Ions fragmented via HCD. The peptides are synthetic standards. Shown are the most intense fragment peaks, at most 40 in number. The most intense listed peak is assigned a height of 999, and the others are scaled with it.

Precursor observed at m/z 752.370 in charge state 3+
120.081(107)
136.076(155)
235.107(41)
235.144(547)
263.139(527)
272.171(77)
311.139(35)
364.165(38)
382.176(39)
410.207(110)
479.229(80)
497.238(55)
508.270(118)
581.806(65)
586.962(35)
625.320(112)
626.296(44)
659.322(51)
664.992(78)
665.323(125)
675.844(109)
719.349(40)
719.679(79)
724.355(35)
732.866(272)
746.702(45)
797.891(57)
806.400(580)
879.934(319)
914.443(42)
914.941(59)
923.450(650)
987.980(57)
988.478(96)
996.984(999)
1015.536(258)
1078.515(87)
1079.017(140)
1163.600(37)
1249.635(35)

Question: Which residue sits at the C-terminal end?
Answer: Arginine (R)

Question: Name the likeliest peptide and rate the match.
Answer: VYFSFFNTSFPAC[Carbamidomethyl]SSLKPR (confidence 99%)

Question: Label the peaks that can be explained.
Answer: imm(F) (120.081), imm(Y) (136.076), int(FS) (235.107), a2 (235.144), b2 (263.139), y2 (272.171), int(YF) (311.139), int(FSF-H2O) (364.165), int(FSF) (382.176), b3 (410.207), b4-H2O (479.229), b4 (497.238), y9++ (508.270), y10++ (581.806), y11++ (625.320), b5-H2O (626.296), y17+++ (664.992), y17+++ isotope (665.323), y12++ (675.844), y18+++ (719.349), y18+++ isotope (719.679), y13-NH3++ (724.355), y13++ (732.866), y14-NH3++ (797.891), y14++ (806.400), y15++ (879.934), y16-H2O++ (914.443), y16-NH3++ (914.941), y16++ (923.450), y17-H2O++ (987.980), y17-NH3++ (988.478), y17++ (996.984), y9 (1015.536), y18++ (1078.515), y18++ isotope (1079.017), y11 (1249.635)